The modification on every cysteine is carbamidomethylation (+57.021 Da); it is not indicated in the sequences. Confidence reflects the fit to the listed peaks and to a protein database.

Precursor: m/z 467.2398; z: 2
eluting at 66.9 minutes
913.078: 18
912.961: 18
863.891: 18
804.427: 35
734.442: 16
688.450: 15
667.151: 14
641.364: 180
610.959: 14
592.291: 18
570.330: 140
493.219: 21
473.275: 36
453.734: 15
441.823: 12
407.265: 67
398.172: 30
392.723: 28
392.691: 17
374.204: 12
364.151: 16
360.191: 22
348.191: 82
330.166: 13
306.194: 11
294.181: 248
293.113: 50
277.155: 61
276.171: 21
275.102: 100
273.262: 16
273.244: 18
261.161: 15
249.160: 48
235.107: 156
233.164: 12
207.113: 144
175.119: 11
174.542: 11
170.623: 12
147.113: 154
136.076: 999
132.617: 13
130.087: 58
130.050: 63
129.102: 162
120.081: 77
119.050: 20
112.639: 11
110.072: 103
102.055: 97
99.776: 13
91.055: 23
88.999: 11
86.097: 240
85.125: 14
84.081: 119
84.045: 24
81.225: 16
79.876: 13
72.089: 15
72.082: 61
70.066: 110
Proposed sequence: (ac)-SYAYLFK (0.99)
Mods: acetylation on the N-terminus
Elemental formula: C47H64N8O12
Calculated monoisotopic mass: 932.4644 Da
Explained intensity: 79%
Backbone bonds with an ion: 6 of 6
Precursor neutral mass: 932.465 Da
Order not shown by the fragments: none
Peak labels: 84.081 [immonium K-17] | 86.097 [immonium L/I] | 102.055 [a1] | 120.081 [immonium F] | 129.102 [y1-18] | 130.050 [b1] | 130.087 [y1-17] | 136.076 [immonium Y] | 147.113 [y1] | 207.113 [YA-28 internal] | 233.164 [LF-28 internal] | 235.107 [YA internal] | 261.161 [LF internal] | 275.102 [b2-18] | 276.171 [y2-18] | 277.155 [y2-17] | 293.113 [b2] | 294.181 [y2] | 348.191 [AYL internal] | 364.151 [b3] | 398.172 [YAY internal] | 407.265 [y3] | 570.330 [y4] | 641.364 [y5] | 804.427 [y6]

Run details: Sample species: Schistosoma mansoni. Recorded for this sample: material: esophageal fragment; time: adult, 45 days after mouse infection. Digestion: trypsin.